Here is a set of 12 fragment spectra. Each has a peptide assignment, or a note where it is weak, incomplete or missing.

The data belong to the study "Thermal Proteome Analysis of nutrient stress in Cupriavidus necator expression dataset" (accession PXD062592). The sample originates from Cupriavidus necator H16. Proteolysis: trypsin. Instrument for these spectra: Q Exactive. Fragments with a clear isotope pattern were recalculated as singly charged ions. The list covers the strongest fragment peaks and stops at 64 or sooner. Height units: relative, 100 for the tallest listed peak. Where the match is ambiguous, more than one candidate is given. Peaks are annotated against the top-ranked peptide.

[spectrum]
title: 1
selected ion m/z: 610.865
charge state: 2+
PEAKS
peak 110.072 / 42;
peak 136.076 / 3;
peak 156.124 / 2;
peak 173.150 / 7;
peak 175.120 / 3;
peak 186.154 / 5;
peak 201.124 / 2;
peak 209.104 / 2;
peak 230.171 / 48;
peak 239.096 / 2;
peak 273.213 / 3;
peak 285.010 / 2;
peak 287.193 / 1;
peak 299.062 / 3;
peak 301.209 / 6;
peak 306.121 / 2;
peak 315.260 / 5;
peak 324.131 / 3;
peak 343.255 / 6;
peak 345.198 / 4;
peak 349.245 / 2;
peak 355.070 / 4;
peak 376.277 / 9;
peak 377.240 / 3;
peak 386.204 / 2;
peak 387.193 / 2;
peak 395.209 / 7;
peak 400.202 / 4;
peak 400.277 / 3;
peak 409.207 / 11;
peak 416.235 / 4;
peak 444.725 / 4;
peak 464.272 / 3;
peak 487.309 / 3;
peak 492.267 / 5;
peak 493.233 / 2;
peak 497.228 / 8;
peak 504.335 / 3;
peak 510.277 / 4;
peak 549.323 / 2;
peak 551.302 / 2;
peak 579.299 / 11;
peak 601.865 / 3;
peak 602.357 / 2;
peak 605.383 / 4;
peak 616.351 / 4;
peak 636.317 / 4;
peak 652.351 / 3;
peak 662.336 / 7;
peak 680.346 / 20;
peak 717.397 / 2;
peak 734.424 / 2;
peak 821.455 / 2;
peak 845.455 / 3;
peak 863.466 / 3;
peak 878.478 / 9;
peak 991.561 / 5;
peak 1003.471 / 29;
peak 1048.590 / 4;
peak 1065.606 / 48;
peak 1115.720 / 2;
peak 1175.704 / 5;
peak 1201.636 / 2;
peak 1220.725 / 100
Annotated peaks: 376.277 [y1 +K(tmt)], 504.335 [y2 +Q], 605.383 [y3 +T], 734.424 [y4 +E], 821.455 [y5 +S], 878.478 [y6 +G], 343.255 [b1 +(tmt)-L], 400.277 [b2 +G], 487.309 [b3 +S], 616.351 [b4 +E], 717.397 [b5 +T], 845.455 [b6 +Q], 315.260 [a1], 601.865 [p-H2O^2], 602.357 [p-NH3^2], 1220.725 [p], 230.171 [cleaved tag]
Suggested sequence: (tmt)-LGSETQK(tmt), 60% or (tmt)-IGSETQK(tmt), 25%

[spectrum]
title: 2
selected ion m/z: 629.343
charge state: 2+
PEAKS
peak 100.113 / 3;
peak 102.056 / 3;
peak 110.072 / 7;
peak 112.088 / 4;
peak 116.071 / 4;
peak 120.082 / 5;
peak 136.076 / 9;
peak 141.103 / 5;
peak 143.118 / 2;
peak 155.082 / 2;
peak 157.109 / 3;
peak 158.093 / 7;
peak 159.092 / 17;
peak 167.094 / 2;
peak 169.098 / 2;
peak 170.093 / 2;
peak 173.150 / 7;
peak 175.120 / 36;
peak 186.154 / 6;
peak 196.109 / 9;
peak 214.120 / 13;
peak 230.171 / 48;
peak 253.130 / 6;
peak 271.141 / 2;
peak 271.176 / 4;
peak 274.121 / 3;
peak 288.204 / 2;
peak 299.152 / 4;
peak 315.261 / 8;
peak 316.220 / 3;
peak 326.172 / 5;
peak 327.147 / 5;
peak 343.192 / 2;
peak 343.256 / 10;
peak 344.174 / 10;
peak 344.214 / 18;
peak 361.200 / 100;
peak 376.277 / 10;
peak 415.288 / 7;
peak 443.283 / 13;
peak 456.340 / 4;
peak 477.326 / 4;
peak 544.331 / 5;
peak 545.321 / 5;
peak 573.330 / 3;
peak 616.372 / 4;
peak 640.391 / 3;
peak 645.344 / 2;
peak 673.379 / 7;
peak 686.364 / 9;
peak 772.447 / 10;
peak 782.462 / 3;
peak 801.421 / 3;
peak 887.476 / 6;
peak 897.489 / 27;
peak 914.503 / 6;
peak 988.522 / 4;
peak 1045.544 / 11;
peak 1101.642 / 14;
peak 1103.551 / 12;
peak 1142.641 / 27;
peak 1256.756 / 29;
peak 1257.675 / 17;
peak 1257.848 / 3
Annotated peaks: 175.120 [y1 +R], 361.200 [y2 +W], 686.364 [y5 +PLD], 344.214 [b1 +(tmt)-N], 443.283 [b2 +V], 782.462 [b5 +EPL], 897.489 [b6 +D], 157.109 [y1-H2O], 158.093 [y1-NH3], 343.192 [y2-H2O], 344.174 [y2-NH3], 316.220 [a1], 415.288 [a2], 544.331 [a3], 1257.675 [p], 326.172 [internal VEP], 102.056 [immonium E], 112.088 [immonium R-NH3], 159.092 [immonium W], 230.171 [cleaved tag]
Suggested sequence: (tmt)-NVEPLDWR, 99%
Modifications: a TMT 6/10/11-plex tag on the N-terminus; Stretches of unproven order: P4-L5

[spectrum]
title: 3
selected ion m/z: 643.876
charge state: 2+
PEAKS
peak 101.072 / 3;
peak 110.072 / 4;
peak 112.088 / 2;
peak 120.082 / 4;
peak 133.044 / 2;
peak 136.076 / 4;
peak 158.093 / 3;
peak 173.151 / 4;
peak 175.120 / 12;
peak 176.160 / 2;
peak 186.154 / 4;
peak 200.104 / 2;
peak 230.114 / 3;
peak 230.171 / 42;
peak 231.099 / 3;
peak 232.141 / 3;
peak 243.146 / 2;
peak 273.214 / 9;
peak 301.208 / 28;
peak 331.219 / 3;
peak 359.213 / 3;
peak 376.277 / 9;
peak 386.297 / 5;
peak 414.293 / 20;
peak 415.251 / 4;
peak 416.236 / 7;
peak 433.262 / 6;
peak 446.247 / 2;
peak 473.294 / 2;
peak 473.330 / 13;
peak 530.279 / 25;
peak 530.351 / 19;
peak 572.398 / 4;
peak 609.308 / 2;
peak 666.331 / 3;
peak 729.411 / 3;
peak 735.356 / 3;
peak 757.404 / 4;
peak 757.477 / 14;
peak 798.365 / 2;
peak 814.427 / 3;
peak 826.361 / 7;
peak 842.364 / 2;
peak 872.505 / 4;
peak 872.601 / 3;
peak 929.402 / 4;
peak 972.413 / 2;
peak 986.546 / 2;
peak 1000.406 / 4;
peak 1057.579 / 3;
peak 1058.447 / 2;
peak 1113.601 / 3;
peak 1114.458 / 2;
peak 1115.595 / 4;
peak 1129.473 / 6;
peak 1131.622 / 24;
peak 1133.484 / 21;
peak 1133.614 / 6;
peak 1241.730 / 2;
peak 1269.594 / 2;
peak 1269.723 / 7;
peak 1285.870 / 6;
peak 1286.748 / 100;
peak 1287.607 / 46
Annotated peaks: 376.277 [y1 +K(tmt)], 473.330 [y2 +P], 530.351 [y3 +G], 757.477 [y5 +NI], 872.505 [y6 +N(deam)], 986.546 [y7 +N], 301.208 [b1 +(tmt)-A], 415.251 [b2 +N], 530.279 [b3 +N(deam)], 757.404 [b5 +NI], 814.427 [b6 +G], 273.214 [a1], 729.411 [a5], 1286.748 [p], 230.171 [cleaved tag]
Suggested sequence: (tmt)-ANN(deam)NIGPK(tmt), 95%
Modifications: a TMT 6/10/11-plex tag on the N-terminus, deamidation on N3 and a TMT 6/10/11-plex tag on K8; Stretches of unproven order: N4-I5

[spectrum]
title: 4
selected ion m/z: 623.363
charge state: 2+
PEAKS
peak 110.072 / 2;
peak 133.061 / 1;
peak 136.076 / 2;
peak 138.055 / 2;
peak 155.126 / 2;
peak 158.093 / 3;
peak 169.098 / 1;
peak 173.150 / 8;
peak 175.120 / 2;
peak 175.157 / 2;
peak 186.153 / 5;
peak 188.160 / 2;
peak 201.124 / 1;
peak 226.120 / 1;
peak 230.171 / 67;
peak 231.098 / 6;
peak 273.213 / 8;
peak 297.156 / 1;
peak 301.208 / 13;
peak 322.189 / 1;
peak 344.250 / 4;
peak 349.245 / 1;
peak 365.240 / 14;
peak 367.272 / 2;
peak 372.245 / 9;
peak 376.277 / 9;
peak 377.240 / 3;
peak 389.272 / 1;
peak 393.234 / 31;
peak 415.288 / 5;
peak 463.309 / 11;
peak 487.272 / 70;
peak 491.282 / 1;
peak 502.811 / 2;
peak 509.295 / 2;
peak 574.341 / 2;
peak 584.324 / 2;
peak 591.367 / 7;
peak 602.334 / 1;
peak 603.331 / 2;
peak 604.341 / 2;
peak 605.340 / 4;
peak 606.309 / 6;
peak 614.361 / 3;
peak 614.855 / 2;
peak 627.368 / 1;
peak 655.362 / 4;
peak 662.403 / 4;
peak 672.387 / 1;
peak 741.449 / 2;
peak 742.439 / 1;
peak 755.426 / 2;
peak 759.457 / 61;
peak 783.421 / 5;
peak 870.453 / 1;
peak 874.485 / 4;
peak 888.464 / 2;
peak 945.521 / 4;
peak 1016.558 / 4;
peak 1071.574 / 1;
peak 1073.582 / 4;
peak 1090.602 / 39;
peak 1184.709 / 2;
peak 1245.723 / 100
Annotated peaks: 376.277 [y1 +K(tmt)], 463.309 [y2 +S], 591.367 [y3 +Q], 662.403 [y4 +A], 759.457 [y5 +P], 874.485 [y6 +D], 945.521 [y7 +A], 301.208 [b1 +(tmt)-A], 372.245 [b2 +A], 487.272 [b3 +D], 584.324 [b4 +P], 655.362 [b5 +A], 783.421 [b6 +Q], 870.453 [b7 +S], 574.341 [y3-NH3], 741.449 [y5-H2O], 273.213 [a1], 344.250 [a2], 627.368 [a5], 755.426 [a6], 614.361 [p-H2O^2], 614.855 [p-NH3^2], 1245.723 [p], 297.156 [internal PAQ], 230.171 [cleaved tag]
Suggested sequence: (tmt)-AADPAQSK(tmt), 99%
Modifications: a TMT 6/10/11-plex tag on the N-terminus and a TMT 6/10/11-plex tag on K8; Stretches of unproven order: none

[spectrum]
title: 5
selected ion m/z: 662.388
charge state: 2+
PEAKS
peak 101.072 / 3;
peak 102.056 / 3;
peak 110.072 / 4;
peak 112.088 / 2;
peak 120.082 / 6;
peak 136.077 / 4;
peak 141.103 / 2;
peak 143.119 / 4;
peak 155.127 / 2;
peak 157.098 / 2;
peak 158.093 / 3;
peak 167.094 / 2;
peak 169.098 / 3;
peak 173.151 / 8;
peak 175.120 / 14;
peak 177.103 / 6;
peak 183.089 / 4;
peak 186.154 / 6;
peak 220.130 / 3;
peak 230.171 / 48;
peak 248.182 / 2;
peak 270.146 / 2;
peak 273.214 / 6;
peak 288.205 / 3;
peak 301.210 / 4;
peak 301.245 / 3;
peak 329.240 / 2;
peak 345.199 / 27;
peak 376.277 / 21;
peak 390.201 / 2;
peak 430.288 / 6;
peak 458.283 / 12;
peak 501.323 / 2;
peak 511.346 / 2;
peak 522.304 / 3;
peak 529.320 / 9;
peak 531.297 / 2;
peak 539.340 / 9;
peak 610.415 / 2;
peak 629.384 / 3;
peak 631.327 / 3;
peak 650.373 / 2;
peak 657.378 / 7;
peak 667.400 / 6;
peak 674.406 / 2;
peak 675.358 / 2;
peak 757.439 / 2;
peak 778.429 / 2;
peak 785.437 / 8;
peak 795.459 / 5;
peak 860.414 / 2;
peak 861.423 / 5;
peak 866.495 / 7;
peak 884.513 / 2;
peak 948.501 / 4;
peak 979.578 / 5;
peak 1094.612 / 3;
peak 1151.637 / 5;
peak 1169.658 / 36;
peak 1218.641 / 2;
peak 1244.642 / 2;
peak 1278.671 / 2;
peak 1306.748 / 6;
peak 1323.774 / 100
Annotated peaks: 376.277 [y1 +K(tmt)], 539.340 [y2 +Y], 667.400 [y3 +Q], 795.459 [y4 +Q], 866.495 [y5 +A], 979.578 [y6 +I], 345.199 [b1 +(tmt)-D], 458.283 [b2 +I], 529.320 [b3 +A], 657.378 [b4 +Q], 785.437 [b5 +Q], 948.501 [b6 +Y], 650.373 [y3-NH3], 778.429 [y4-NH3], 430.288 [a2], 501.323 [a3], 629.384 [a4], 757.439 [a5], 1323.774 [p], 101.072 [immonium Q], 136.077 [immonium Y], 230.171 [cleaved tag]
Suggested sequence: (tmt)-DIAQQYK(tmt), 99%
Modifications: a TMT 6/10/11-plex tag on the N-terminus and a TMT 6/10/11-plex tag on K7; Stretches of unproven order: none

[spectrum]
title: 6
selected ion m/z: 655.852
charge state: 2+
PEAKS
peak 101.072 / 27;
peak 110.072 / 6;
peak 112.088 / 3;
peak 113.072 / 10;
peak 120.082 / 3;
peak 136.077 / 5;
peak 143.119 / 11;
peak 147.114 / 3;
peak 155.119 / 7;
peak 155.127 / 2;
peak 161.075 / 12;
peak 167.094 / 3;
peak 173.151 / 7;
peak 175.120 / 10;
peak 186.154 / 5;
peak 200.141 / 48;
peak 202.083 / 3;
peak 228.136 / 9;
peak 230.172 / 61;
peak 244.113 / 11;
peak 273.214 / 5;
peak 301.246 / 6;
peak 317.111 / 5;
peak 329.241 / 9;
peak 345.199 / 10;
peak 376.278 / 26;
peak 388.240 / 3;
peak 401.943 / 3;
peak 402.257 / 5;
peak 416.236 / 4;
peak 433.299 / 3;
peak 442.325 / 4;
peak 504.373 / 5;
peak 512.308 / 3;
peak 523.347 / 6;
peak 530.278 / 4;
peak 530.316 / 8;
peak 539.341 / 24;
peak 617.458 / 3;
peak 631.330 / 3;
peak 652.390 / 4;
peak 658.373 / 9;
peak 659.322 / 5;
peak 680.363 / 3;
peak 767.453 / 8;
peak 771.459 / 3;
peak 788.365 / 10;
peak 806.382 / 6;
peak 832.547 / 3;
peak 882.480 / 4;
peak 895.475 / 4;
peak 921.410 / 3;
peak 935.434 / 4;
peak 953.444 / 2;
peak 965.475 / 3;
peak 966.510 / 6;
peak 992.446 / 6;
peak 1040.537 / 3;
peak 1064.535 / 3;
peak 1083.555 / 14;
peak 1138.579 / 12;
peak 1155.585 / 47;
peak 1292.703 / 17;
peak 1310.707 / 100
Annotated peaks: 376.278 [y1 +K(tmt)], 523.347 [y2 +F], 652.390 [y3 +Q(deam)], 895.475 [y5 +NE], 966.510 [y6 +A], 345.199 [b1 +(tmt)-D], 416.236 [b2 +A], 530.278 [b3 +N], 659.322 [b4 +E], 788.365 [b5 +Q(deam)], 935.434 [b6 +F], 388.240 [a2], 631.330 [a4], 1310.707 [p], 120.082 [immonium F], 230.172 [cleaved tag]
Suggested sequence: (tmt)-DANEQ(deam)FK(tmt), 85%
Modifications: a TMT 6/10/11-plex tag on the N-terminus, deamidation on Q5 and a TMT 6/10/11-plex tag on K7; Stretches of unproven order: none

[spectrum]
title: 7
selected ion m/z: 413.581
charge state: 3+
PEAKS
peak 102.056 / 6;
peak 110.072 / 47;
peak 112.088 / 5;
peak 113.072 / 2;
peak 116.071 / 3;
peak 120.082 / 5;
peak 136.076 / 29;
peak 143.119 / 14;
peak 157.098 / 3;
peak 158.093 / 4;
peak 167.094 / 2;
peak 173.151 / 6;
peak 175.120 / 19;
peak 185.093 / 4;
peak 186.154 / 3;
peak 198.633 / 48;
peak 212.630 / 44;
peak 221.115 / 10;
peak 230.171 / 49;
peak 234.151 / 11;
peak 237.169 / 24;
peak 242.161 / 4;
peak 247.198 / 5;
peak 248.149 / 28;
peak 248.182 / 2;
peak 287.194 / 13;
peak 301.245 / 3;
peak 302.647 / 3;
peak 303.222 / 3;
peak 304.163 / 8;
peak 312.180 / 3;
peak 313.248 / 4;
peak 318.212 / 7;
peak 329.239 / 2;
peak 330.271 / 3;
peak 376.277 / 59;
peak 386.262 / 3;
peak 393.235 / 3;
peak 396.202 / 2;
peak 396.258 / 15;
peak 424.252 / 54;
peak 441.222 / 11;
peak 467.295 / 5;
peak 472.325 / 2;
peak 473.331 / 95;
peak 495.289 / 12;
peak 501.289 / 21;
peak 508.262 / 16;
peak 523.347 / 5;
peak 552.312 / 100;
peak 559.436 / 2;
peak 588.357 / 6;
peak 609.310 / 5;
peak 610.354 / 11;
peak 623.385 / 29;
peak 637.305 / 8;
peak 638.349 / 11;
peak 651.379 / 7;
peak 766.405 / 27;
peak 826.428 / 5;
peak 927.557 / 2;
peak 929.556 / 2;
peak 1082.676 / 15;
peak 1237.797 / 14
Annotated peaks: 376.277 [y1 +K(tmt)], 473.331 [y2 +P], 237.169 [y2^2], 588.357 [y3 +D], 287.194 [b1 +(tmt)-G], 424.252 [b2 +H], 212.630 [b2^2], 495.289 [b3 +A], 248.149 [b3^2], 552.312 [b4 +G], 651.379 [b5 +V], 766.405 [b6 +D], 396.258 [a2], 467.295 [a3], 623.385 [a5], 157.098 [internal GV], 110.072 [immonium H], 230.171 [cleaved tag]
Suggested sequence: (tmt)-GHAGVDPK(tmt), 99%
Modifications: a TMT 6/10/11-plex tag on the N-terminus and a TMT 6/10/11-plex tag on K8; Stretches of unproven order: none

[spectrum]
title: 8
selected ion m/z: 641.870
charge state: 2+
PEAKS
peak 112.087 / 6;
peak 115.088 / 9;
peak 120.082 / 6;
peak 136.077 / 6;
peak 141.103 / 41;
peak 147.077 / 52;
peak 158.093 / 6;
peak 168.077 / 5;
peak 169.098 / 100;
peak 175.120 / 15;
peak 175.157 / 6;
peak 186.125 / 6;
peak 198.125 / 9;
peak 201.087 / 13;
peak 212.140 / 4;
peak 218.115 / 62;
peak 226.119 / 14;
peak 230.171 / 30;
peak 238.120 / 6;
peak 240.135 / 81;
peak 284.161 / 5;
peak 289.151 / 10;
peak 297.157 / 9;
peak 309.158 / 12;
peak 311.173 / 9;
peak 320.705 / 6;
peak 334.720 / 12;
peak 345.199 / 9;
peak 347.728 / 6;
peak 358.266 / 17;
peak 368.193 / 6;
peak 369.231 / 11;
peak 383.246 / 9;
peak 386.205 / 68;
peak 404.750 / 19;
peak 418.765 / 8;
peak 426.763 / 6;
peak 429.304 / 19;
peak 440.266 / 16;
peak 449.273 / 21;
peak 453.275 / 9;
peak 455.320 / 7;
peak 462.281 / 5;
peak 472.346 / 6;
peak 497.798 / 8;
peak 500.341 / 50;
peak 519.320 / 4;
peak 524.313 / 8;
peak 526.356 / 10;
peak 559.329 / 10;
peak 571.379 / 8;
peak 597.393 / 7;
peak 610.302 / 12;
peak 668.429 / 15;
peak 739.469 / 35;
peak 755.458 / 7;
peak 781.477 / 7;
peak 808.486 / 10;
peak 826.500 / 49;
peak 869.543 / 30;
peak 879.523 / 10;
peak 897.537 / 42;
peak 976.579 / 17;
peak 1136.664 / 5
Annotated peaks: 147.077 [y1 +Q], 218.115 [y2 +A], 289.151 [y3 +A], 386.205 [y4 +P], 429.304 [b2 +K(tmt)A], 500.341 [b3 +A], 597.393 [b4 +P], 668.429 [b5 +A], 739.469 [b6 +A], 826.500 [b7 +S], 897.537 [b8 +A], 449.273 [b8^2], 497.798 [b9^2 +P], 1136.664 [b11 +AA], 201.087 [y2-NH3], 368.193 [y4-H2O], 808.486 [b7-H2O], 404.750 [b7-H2O^2], 879.523 [b8-H2O], 440.266 [b8-H2O^2], 976.579 [b9-H2O], 524.313 [b10-H2O^2], 472.346 [a3], 869.543 [a8], 141.103 [internal AP-CO], 169.098 [internal AP], 240.135 [internal AAP], 311.173 [internal AAPA], 230.171 [cleaved tag]
Suggested sequence: K(tmt)AAPAASAPAAQ, 98%
Modifications: a TMT 6/10/11-plex tag on K1; Stretches of unproven order: K1-A2

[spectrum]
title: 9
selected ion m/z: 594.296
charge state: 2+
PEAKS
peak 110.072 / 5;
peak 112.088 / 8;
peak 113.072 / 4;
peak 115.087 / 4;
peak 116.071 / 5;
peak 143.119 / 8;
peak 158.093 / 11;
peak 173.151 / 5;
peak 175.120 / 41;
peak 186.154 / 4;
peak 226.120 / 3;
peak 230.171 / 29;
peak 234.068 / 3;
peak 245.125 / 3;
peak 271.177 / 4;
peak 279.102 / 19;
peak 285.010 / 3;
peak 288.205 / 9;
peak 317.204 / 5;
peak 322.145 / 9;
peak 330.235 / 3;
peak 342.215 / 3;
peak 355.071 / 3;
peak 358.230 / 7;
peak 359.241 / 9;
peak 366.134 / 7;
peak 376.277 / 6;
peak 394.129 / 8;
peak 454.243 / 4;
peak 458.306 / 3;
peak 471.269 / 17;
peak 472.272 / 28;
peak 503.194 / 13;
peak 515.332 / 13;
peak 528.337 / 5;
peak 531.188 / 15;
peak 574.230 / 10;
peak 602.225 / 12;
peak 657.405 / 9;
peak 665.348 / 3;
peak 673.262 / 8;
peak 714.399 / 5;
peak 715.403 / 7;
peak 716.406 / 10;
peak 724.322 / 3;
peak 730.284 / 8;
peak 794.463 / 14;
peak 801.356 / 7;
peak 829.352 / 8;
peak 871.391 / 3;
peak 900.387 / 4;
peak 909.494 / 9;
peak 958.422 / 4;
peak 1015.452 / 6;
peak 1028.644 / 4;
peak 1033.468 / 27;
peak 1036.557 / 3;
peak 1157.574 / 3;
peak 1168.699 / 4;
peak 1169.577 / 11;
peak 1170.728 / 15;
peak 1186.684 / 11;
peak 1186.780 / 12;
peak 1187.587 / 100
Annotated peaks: 175.120 [y1 +R], 724.322 [y8], 871.391 [y9 +F], 317.204 [b1 +(tmt)-S], 665.348 [b5], 158.093 [y1-NH3], 245.125 [y2-NH3], 1187.587 [p], 112.088 [immonium R-NH3], 230.171 [cleaved tag]
Suggested sequence: (tmt)-SFGSGSSSSR, 70%

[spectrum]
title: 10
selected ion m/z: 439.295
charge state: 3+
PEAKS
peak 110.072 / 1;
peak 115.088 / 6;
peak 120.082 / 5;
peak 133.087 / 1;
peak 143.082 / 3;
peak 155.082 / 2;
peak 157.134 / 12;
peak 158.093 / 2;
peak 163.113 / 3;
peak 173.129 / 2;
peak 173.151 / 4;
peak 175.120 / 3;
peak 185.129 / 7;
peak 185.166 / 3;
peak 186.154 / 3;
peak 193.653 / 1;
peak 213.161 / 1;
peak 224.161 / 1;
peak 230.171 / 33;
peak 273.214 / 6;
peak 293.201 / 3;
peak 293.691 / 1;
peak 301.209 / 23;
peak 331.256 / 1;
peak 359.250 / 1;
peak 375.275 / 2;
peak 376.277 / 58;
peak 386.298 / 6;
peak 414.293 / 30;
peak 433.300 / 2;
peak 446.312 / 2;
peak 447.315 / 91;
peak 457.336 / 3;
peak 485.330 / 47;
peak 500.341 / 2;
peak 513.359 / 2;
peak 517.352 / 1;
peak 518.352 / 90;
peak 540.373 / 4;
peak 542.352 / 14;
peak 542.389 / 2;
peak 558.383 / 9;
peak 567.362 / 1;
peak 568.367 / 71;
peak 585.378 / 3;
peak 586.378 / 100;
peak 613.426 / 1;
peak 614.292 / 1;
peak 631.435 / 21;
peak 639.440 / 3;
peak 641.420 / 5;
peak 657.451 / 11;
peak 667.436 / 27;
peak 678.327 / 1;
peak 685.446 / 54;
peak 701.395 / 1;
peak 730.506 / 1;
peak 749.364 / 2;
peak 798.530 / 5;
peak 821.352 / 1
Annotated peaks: 376.277 [y1 +K(tmt)], 447.315 [y2 +A], 224.161 [y2^2], 518.352 [y3 +A], 631.435 [y4 +L], 730.506 [y5 +V], 301.209 [b1 +(tmt)-A], 414.293 [b2 +I], 485.330 [b3 +A], 586.378 [b4 +T], 685.446 [b5 +V], 798.530 [b6 +L], 359.250 [y1-NH3], 500.341 [y3-H2O], 613.426 [y4-H2O], 568.367 [b4-H2O], 667.436 [b5-H2O], 273.214 [a1], 386.298 [a2], 457.336 [a3], 558.383 [a4], 657.451 [a5], 115.088 [internal AA-CO], 143.082 [internal AA], 157.134 [internal IA-CO], 185.129 [internal IA], 185.166 [internal VL-CO], 213.161 [internal VL], 230.171 [cleaved tag]
Suggested sequence: (tmt)-AIATVLAAK(tmt), 99%
Modifications: a TMT 6/10/11-plex tag on the N-terminus and a TMT 6/10/11-plex tag on K9; Stretches of unproven order: none

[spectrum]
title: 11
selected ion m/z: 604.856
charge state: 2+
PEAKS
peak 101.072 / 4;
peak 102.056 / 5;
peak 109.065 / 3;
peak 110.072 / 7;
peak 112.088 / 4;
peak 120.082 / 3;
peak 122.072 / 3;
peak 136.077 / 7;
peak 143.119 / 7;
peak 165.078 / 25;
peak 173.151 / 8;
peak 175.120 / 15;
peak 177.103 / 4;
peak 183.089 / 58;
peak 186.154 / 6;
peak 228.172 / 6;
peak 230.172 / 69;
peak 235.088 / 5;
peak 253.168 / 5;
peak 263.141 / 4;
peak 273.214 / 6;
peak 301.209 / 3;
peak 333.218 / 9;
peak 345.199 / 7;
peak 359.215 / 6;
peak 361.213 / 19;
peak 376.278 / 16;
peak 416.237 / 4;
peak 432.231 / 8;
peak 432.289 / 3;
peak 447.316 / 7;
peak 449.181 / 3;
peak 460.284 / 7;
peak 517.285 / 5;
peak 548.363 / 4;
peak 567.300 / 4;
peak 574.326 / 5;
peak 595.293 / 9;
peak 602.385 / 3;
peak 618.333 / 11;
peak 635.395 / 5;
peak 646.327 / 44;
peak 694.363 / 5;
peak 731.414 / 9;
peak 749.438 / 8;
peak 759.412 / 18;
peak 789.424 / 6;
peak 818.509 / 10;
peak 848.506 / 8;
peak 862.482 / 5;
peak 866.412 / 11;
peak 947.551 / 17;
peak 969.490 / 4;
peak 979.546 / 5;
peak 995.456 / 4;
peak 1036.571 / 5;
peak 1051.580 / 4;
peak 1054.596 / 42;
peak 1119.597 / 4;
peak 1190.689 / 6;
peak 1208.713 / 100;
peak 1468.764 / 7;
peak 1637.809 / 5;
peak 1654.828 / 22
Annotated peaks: 376.278 [y1 +K(tmt)], 447.316 [y2 +A], 548.363 [y3 +T], 635.395 [y4 +S], 749.438 [y5 +N], 848.506 [y6 +V], 361.213 [b1 +(tmt)-M], 460.284 [b2 +V], 574.326 [b3 +N], 333.218 [a1], 432.289 [a2], 1208.713 [p], 230.172 [cleaved tag]
Suggested sequence: (tmt)-MVNSTAK(tmt), 90%
Modifications: a TMT 6/10/11-plex tag on the N-terminus and a TMT 6/10/11-plex tag on K7; Stretches of unproven order: none

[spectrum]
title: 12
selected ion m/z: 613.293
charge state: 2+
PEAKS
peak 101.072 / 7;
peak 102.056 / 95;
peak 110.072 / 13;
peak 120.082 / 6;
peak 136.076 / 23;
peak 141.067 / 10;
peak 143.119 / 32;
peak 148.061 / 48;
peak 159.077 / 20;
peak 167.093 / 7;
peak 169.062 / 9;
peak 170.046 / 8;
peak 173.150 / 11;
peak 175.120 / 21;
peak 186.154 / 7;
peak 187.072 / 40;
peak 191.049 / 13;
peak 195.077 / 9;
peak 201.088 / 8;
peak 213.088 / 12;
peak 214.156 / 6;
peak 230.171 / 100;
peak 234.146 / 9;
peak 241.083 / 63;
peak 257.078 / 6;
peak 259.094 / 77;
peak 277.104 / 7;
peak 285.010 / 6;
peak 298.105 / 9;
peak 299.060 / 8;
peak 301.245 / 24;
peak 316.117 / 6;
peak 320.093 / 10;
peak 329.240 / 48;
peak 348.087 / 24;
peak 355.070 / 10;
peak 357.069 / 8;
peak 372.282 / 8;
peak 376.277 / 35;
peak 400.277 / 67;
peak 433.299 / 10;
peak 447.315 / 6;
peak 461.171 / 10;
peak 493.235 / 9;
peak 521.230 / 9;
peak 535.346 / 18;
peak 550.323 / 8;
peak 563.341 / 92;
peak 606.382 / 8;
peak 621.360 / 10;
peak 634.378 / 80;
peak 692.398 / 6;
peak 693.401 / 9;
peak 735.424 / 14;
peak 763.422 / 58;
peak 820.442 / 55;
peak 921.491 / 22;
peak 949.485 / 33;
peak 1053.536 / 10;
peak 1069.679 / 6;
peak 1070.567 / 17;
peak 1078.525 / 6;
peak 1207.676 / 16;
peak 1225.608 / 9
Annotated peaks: 148.061 [y1 +E], 277.104 [y2 +E], 329.240 [b1 +(tmt)-V], 400.277 [b2 +A], 563.341 [b3 +Y], 634.378 [b4 +A], 763.422 [b5 +E], 820.442 [b6 +G], 949.485 [b7 +E], 1078.525 [b8 +E], 259.094 [y2-H2O], 301.245 [a1], 372.282 [a2], 535.346 [a3], 606.382 [a4], 735.424 [a5], 921.491 [a7], 159.077 [internal EG-CO], 169.062 [internal EG-H2O], 187.072 [internal EG], 201.088 [internal AE], 298.105 [internal EGE-H2O], 316.117 [internal EGE], 102.056 [immonium E], 136.076 [immonium Y], 230.171 [cleaved tag]
Suggested sequence: (tmt)-VAYAEGEEE, 99%
Modifications: a TMT 6/10/11-plex tag on the N-terminus; Stretches of unproven order: none